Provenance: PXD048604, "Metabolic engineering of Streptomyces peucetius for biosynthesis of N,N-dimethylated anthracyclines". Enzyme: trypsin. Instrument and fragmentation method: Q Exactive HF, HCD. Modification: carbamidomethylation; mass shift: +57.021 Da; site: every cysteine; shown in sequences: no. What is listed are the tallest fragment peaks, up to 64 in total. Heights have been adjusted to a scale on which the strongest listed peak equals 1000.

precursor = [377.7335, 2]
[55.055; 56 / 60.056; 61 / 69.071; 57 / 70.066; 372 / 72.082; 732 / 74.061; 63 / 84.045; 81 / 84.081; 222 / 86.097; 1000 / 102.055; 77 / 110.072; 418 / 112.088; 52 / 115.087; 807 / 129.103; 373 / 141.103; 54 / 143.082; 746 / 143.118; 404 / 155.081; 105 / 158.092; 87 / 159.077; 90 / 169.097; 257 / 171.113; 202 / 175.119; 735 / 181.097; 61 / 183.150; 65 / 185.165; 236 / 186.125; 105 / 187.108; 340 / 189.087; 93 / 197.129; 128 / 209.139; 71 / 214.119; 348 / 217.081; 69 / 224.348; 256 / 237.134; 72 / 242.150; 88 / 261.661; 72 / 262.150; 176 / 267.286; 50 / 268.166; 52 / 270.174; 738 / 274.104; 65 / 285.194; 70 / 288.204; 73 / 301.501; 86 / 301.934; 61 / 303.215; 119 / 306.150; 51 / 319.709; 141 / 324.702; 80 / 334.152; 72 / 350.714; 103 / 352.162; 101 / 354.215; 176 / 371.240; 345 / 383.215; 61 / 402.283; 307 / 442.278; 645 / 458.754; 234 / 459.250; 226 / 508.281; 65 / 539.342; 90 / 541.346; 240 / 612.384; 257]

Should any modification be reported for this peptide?
No, there is none to report.

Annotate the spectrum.
175.119 = y1+, 288.204 = y2+, 442.278 = y4+, 541.346 = y5+, 612.384 = y6+, 143.082 = b2+, 214.119 = b3+, 158.092 = y1-NH3+, 115.087 = a2+, 186.125 = a3+, 143.118 = int(AV-CO), 155.081 = int(PG), 171.113 = int(AV), 197.129 = int(VP), 242.150 = int(AAV), 268.166 = int(AVP), 70.066 = imm(P), 72.082 = imm(V), 86.097 = imm(L/I), 112.088 = imm(R-NH3)

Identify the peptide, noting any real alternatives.
AAAVPGLR
Estimated confidence: almost certain
Other contenders: none in contention